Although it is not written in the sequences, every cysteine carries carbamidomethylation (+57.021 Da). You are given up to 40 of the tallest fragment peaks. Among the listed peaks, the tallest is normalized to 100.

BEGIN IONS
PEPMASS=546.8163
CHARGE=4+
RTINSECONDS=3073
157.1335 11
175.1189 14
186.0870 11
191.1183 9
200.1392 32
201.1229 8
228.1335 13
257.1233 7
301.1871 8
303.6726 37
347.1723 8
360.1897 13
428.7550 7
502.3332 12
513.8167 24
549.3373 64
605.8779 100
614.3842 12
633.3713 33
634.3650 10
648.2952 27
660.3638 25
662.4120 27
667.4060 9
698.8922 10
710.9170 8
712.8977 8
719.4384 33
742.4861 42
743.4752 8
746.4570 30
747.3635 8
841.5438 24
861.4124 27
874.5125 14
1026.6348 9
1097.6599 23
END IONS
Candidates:
- SKM[+15.9949]VEGVNILANAVKVTLGPK - 0.99
Modified residues: oxidation on M3
Error: +0.6 ppm
Cleavages seen: 10 of 20
Precursor neutral mass: 2183.236 Da
Stretches of unproven order: S1-G6, N12-A13, V16-L18, G19-K21
Explained peaks: {"301.1871": "y3", "614.3842": "y6", "742.4861": "y7", "841.5438": "y8", "1026.6348": "y10", "513.8167": "y10^2+", "1097.6599": "y11", "549.3373": "y11^2+", "605.8779": "y12^2+", "662.4120": "y13^2+", "719.4384": "y14^2+", "648.2952": "b6", "747.3635": "b7", "861.4124": "b8", "710.9170": "y14-17^2+", "186.0870": "internal AN", "200.1392": "internal NI-28", "201.1229": "internal VT", "228.1335": "internal NI", "257.1233": "internal ANA"}
Probably co-isolated: AFQLMTLLR [z=2] - y1 175.1189, b3 347.1723, y4 502.3332, y5 633.3713, y6 746.4570, y7 874.5125

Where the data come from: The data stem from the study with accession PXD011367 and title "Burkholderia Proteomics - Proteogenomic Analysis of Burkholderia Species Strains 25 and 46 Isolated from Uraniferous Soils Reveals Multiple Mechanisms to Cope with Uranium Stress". Sample origin: Burkholderia sp. H5.7(2011). Cell pellets lysed in SDS buffer with freeze-thaw and bead beating; SDS-PAGE lanes cut into four sections, in-gel trypsin digestion; nanoLC C18 60 min gradient, Q Exactive HF data-dependent MS/MS; three technical replicates. Digestion protease: trypsin.